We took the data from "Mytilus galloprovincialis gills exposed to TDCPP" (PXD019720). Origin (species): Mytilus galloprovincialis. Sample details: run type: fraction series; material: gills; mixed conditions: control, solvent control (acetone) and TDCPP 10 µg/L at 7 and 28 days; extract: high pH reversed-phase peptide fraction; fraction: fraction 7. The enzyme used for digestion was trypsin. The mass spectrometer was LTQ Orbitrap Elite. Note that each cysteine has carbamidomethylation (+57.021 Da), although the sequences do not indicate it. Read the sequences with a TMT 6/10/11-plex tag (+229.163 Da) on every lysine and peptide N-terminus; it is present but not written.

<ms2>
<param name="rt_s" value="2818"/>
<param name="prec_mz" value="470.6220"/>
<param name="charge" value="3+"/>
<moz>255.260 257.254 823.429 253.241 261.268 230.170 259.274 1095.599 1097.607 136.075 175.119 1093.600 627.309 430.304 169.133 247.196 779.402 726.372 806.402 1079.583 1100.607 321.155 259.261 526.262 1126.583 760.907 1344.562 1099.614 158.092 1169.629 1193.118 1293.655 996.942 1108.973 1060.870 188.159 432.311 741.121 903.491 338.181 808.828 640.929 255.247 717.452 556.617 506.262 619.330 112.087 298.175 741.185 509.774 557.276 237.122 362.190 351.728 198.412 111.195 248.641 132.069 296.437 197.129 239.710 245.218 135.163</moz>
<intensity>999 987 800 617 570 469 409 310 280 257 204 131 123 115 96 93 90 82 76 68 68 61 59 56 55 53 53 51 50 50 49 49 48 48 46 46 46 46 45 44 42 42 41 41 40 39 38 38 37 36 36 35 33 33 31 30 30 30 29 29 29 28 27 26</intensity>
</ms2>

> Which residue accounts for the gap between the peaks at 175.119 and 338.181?
The difference is 163.062, which corresponds to tyrosine (Y), residue mass 163.063.

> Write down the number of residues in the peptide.
A total of 8 residues.

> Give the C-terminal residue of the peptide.
That is arginine (R).

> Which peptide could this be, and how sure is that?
{"KPVTSTYR": "99%"}

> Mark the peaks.
823.429: y7
230.170: whole tag
136.075: immonium Y
175.119: y1
627.309: y5
726.372: y6
806.402: y7-17
321.155: y2-17
526.262: y4
158.092: y1-17
338.181: y2
112.087: immonium R-17
298.175: int. PVT

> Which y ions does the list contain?
y1, y2, y4, y5, y6 and y7.

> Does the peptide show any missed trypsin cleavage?
The peptide contains none.

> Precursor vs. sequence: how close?
Error in ppm: -0.2 (calculated m/z 470.6221).